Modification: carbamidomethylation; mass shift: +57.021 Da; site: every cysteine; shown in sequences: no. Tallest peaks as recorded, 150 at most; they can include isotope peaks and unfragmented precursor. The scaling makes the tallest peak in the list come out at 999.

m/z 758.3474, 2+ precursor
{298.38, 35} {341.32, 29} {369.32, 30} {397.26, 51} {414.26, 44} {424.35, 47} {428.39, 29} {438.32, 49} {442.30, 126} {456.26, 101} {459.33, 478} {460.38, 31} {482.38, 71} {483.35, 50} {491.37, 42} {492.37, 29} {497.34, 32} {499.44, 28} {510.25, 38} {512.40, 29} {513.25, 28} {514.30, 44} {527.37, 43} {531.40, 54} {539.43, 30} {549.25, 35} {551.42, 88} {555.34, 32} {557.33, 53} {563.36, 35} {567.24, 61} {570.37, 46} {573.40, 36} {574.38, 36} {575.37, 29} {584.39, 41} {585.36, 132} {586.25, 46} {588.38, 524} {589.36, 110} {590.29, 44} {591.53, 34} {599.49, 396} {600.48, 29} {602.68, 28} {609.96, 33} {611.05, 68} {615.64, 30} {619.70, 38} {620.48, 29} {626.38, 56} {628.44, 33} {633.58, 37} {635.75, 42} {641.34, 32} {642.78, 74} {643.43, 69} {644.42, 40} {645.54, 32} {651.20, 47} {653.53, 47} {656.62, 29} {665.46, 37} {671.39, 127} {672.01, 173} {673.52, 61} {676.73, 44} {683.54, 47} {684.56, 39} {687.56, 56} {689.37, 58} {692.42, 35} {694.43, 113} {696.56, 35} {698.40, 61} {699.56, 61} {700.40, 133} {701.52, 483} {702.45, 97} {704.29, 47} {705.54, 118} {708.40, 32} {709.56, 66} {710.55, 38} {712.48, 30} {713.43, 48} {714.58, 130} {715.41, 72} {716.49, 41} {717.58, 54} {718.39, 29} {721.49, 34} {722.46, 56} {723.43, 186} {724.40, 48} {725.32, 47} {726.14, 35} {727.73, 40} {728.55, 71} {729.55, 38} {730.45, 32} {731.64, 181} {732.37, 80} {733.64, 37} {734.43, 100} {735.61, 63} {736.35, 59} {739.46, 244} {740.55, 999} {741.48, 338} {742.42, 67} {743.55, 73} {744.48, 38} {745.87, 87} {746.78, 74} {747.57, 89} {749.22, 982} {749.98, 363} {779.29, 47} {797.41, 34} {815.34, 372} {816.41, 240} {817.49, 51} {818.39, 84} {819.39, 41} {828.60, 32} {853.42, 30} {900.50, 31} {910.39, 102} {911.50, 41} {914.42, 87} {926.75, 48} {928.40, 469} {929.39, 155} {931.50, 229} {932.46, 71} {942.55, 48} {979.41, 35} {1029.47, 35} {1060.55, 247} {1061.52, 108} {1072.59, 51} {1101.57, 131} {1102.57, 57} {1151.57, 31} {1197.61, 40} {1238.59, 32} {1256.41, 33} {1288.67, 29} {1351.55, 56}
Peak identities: 456.26 [b5]; 491.37 [y5]; 567.24 [b6-H2O]; 570.37 [y6-H2O]; 585.36 [b6]; 586.25 [b6 M+1]; 588.38 [y6]; 589.36 [y6 M+1]; 599.49 [y11++]; 671.39 [y13++]; 700.40 [b7]; 701.52 [y7]; 702.45 [y7 M+1]; 749.22 [parent-H2O++]; 797.41 [b8-H2O]; 815.34 [b8]; 910.39 [b9-H2O]; 911.50 [b9-H2O M+1]; 914.42 [y9-NH3]; 928.40 [b9]; 929.39 [b9 M+1]; 931.50 [y9]; 932.46 [y9 M+1]; 1060.55 [y10]; 1061.52 [y10 M+1]; 1151.57 [b12-H2O]; 1197.61 [y11]; 1238.59 [b13-H2O]
Suggested sequence: SSGSHEDDLPGSSIK, confident, 99%
Formula: C61H98N18O27 | Error: -3.1 ppm | Bond coverage: 8 of 14 | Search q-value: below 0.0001 | Measured neutral mass: 1514.680 Da

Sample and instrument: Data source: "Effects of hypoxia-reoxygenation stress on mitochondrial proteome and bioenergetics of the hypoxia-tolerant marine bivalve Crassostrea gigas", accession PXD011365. The biological source of the sample is Magallana gigas. Recorded for this sample: material: gill mitochondria; extract: phosphoprotein-enriched mitochondrial proteins. Peptides were produced with trypsin as the protease. Fragment tolerance: 0.5 m/z.